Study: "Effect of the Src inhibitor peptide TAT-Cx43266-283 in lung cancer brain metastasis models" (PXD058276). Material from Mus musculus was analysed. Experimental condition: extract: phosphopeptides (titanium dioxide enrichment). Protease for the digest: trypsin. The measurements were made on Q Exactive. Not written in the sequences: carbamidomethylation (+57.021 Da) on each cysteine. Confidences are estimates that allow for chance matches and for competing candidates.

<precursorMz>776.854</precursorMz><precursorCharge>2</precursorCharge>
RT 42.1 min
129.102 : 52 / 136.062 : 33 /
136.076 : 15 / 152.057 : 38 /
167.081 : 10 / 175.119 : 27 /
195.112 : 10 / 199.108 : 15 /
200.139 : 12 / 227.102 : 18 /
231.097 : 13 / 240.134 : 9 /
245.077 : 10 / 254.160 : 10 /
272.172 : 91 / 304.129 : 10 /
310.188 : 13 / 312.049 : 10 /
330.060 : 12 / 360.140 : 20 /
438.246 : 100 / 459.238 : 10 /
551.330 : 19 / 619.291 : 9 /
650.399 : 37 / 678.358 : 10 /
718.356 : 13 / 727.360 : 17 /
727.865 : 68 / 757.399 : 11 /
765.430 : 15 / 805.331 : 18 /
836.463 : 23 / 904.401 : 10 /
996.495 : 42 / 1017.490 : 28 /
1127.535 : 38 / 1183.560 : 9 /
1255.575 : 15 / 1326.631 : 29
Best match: KAQMCADVLPS(ph)PR (confident)
Chemical formula: C61H106N19O22PS2
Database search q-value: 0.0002
From protein: DNA topoisomerase 2-alpha (Top2a, Q01320)
Taxon: Mus musculus
Measured neutral mass: 1551.693 Da
Order not shown by the fragments: K1-A2, Q3-M4, C5-D7, P10-S11
Assignments: {"y4-H3PO4": 438.246, "y2": 272.172, "prec-H3PO4++": 727.865, "y9-H3PO4": 996.495, "y10-H3PO4": 1127.535, "y6-H3PO4": 650.399, "y12-H3PO4": 1326.631, "b9": 1017.490, "y1": 175.119, "y8-H3PO4": 836.463, "y5-H3PO4": 551.330, "b7": 805.331, "y7-H3PO4": 765.430, "b3-H2O": 310.188, "b2": 200.139, "y2-H2O": 254.160, "b8": 904.401, "b4": 459.238, "b11-H3PO4": 1183.560}